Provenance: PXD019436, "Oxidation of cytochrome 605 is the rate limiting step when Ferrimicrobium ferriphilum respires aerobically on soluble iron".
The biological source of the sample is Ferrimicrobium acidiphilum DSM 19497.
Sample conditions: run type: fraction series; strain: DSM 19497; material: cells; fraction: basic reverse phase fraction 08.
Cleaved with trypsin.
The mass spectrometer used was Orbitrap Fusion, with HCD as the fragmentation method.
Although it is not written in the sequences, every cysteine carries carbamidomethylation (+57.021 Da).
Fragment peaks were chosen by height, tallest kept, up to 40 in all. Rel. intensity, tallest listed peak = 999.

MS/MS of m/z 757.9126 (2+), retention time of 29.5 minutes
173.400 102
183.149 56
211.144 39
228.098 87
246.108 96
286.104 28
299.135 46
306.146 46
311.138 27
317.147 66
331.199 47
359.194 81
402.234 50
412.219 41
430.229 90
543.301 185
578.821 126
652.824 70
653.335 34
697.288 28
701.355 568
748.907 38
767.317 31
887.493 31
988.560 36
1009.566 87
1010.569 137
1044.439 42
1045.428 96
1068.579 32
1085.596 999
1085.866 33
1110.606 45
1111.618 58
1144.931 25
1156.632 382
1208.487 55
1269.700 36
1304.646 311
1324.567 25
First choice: SSAIAPTNVELVASR
How sure: high
Cleavages seen: 4 of 14
Protein match: UDP-N-acetylmuramate--L-alanine ligase (murC2, A0A0D8FTN4)
Organism: Ferrimicrobium acidiphilum
Stretches of unproven order: S1-A3, P6-T7, N8-R15
Annotated peaks: 1085.596 y10; 1156.632 y11; 543.301 y10 2+; 578.821 y11 2+; 246.108 b3; 430.229 b5; 228.098 b3-H2O; 359.194 b4; 402.234 a5; 331.199 a4; 412.219 b5-H2O; 748.907 precursor-H2O 2+; 887.493 y8